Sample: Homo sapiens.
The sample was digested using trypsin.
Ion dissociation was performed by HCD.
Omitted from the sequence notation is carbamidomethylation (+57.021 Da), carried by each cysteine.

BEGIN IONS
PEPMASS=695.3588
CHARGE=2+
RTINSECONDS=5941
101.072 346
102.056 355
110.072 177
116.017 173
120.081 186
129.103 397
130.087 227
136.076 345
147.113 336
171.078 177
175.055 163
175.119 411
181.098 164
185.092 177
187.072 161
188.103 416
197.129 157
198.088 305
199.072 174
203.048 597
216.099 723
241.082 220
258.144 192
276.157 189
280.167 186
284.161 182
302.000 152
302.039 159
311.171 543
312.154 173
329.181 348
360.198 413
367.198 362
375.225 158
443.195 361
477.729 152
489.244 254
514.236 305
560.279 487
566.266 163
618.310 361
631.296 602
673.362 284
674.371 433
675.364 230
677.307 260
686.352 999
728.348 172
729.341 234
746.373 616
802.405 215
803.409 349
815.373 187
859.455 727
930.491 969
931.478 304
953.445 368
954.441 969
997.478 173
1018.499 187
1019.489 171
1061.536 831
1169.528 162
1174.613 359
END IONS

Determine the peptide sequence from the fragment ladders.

Taking the precursor at m/z 695.3588 with its charge of 2+, we get a neutral mass of 1388.703 Da.

y ladder from the C-terminus, baseline water + proton = 19.018:
y1 147.113: +128.095 = K
y2 276.157: +129.044 = E
y3 375.225: +99.068 = V
y5 618.310: +243.085 = perhaps D + Q, or E + N, or G + W (order unknown)
y6 746.373: +128.063 = Q
y7 859.455: +113.082 = L/I
y8 930.491: +71.036 = A
y9 1061.536: +131.045 = M
y10 1174.613: +113.077 = L/I
The last y ion falls 215.10 short of MH+, which corresponds to perhaps N + T, or Q + S (order unknown)

Start at 1.007 (a proton) and follow the b series from the N-terminus:
b2 216.099: +215.092 = perhaps N + T, or Q + S (order unknown)
b3 329.181: +113.082 = L/I

Sequence with mass gaps: {215.092}LMALQ{243.085}VEK. I and L are not distinguished.

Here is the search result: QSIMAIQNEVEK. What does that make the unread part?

215.092: QS, 215.091 by calculation
243.085: NE, 243.086 by calculation
Calculated mass 1388.697 Da; observed 1388.703 Da.

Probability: 99%
Peak annotations: precursor-H2O^2 (686.35); y8 (930.49); y9 (1061.54); y7 (859.46); b2 (216.10); y6 (746.37); b3-H2O (311.17); a2 (188.10); y1-H2O (129.10); b4-NH3 (443.20); y5 (618.31); y10 (1174.61); imm. E (102.06); b3 (329.18); a1 (101.07); y1 (147.11); b2-H2O (198.09); b5-NH3 (514.24); y6-NH3 (729.34); y1-NH3 (130.09); y2-H2O (258.14); y2 (276.16); b2-NH3 (199.07); b3-NH3 (312.15); b9-H2O (997.48); y3 (375.23)